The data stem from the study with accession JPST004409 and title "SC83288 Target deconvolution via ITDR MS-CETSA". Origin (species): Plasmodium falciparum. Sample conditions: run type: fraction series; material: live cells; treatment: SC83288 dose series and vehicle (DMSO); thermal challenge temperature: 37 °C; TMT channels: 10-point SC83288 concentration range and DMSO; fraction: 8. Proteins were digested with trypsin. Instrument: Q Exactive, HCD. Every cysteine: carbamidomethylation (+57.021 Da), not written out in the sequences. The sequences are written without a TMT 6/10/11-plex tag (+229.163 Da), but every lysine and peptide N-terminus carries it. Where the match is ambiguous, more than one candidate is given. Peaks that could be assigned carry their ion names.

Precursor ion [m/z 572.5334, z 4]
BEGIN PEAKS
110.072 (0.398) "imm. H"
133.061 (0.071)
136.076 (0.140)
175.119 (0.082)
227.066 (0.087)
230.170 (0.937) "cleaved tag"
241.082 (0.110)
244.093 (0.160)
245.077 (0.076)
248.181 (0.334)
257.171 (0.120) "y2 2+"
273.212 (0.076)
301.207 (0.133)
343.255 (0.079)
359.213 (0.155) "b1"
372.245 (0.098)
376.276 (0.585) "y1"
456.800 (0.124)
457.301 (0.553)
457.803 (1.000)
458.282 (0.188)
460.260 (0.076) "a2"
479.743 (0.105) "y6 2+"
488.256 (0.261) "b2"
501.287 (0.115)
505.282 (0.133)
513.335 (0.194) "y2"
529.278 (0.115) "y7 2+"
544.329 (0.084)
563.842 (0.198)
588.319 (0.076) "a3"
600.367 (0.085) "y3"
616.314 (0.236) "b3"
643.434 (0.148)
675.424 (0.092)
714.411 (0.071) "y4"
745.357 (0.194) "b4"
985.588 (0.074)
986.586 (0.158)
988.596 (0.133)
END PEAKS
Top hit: EEQEEDQLVDENSHK
Chance of being right: 0.99
Lower-ranked matches: -
Modified residues: only the fixed ones
Formula: C89[13C]8H153N23[15N]2O38
Share of listed intensity explained: 45%
Observed mass: 2286.104 Da
Stretches of unproven order: E5-L8, D10-E11